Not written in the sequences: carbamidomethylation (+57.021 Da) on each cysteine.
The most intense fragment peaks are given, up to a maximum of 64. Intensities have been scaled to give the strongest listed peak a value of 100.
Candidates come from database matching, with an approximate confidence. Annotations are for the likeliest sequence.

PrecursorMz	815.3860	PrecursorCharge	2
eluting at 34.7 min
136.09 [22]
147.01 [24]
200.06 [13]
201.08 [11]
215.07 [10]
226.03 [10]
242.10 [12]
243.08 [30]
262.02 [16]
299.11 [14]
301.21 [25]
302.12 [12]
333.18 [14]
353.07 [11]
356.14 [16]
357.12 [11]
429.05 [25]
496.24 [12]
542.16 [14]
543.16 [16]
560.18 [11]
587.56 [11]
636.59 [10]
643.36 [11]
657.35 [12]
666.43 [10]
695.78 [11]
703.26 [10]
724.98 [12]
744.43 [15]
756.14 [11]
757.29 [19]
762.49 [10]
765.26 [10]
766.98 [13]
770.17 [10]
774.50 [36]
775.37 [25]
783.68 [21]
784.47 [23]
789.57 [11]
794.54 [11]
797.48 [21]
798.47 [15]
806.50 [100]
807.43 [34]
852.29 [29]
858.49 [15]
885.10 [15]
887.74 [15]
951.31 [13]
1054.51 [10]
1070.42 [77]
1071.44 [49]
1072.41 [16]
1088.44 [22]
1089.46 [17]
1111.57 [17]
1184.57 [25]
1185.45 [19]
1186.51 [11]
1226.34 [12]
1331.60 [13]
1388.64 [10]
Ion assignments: 147.01: y1 +K, 333.18: y3 +SV, 496.24: y4 +Y, 643.36: y5 +F, 744.43: y6 +T, 858.49: y7 +N, 1070.42: y9 +PD, 1184.57: y10 +N, 1331.60: y11 +M[Oxidation], 666.43: y11(2+), 200.06: b2 +QA, 299.11: b3 +V, 560.18: b5 +M[Oxidation]N, 657.35: b6 +P, 429.05: b4-NH3, 542.16: b5-H2O, 543.16: b5-NH3, 806.50: p-H2O(2+), 136.09: imm Y, 1071.44: y9 M+1, 1185.45: y10 M+1
Assignment: QAVM[Oxidation]NPDNTFYSVK 99%
Calculated monoisotopic mass: 1628.7505 Da
Matched intensity: 43%
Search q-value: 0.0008
Order taken from the database: Q1-A2, S12-V13

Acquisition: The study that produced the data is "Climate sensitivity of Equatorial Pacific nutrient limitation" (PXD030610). Conditions of this sample: organism: marine plankton community; material: filtered near-surface seawater particles. The digesting enzyme was trypsin. Note that the instrument was Orbitrap Fusion. Expect fragment mass errors of up to 0.5 m/z.